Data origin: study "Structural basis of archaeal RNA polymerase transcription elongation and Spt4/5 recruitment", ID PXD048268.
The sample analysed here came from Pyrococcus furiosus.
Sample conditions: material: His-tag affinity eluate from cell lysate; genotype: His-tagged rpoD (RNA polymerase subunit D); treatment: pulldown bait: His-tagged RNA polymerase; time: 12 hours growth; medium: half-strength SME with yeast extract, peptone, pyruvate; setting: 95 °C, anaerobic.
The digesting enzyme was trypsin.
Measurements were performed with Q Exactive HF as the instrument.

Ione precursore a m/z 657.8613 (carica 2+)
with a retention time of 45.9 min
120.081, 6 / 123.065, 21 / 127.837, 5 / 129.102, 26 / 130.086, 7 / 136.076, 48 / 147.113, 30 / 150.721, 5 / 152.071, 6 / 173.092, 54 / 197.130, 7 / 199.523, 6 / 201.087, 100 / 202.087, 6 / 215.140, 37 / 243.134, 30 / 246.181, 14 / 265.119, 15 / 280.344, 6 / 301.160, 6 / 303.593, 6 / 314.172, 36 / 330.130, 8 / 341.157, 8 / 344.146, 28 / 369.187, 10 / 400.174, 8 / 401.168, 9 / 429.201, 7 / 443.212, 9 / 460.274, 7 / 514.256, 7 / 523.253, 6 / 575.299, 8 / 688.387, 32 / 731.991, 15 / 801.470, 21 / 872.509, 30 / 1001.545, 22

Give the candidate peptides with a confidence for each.
AEIEAIIDDVVK - 99%

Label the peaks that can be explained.
147.11 = y1; 246.18 = y2; 460.27 = y4; 575.30 = y5; 688.39 = y6; 801.47 = y7; 872.51 = y8; 1001.55 = y9; 201.09 = b2; 314.17 = b3; 443.21 = b4; 514.26 = b5; 129.10 = y1-H2O; 130.09 = y1-NH3; 173.09 = a2; 215.14 = int EI-CO; 243.13 = int EI; 330.13 = int DDV; 344.15 = int IDD; 429.20 = int DDVV